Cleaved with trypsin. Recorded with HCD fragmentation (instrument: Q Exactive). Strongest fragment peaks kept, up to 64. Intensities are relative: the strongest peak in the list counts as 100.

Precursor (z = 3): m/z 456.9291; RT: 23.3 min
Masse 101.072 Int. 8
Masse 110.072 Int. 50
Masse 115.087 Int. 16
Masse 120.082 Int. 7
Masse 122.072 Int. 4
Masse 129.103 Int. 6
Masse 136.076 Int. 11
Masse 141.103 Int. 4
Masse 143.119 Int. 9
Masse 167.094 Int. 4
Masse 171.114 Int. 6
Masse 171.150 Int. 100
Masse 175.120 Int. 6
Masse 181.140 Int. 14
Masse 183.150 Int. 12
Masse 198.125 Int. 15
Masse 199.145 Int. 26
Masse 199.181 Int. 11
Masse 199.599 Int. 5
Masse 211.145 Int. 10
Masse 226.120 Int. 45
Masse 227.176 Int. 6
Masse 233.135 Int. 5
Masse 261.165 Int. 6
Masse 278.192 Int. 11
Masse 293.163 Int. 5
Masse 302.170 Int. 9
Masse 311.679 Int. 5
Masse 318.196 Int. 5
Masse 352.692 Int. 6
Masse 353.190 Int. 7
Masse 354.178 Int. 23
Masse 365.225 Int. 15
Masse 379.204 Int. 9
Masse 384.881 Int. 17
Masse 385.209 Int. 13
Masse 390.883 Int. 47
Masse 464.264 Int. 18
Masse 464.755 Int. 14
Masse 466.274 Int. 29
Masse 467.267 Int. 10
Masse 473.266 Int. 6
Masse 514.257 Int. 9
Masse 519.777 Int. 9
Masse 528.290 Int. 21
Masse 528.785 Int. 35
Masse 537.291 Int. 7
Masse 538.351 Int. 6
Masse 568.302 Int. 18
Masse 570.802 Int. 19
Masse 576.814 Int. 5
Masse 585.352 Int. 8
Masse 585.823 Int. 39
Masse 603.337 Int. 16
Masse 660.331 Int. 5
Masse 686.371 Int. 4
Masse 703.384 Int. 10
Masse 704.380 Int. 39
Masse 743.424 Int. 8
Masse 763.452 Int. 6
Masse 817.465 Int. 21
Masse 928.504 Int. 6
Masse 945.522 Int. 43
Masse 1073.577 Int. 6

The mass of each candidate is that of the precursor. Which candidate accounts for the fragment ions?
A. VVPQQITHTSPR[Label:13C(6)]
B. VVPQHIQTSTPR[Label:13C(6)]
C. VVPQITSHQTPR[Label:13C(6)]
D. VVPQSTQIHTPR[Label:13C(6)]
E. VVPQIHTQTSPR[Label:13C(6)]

Option A, VVPQQITHTSPR[Label:13C(6)].

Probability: 99%
Fragment matches:
101.072,Q immonium
110.072,H immonium
171.150,a2
181.140,y1
198.125,int. PQ-CO
199.145,b2
226.120,int. PQ
261.165,y2-NH3
278.192,y2
293.163,y5-H2O^2+
302.170,y5^2+
352.692,y6^2+
354.178,int. PQQ
365.225,y3
390.883,y10^3+
464.264,y8-H2O^2+
464.755,y8-NH3^2+
466.274,y4
473.266,y8^2+
528.290,y9-H2O^2+
528.785,y9-NH3^2+
537.291,y9^2+
576.814,y10-H2O^2+
585.823,y10^2+
603.337,y5
686.371,y6-H2O
704.380,y6
817.465,y7
928.504,y8-NH3
945.522,y8
1073.577,y9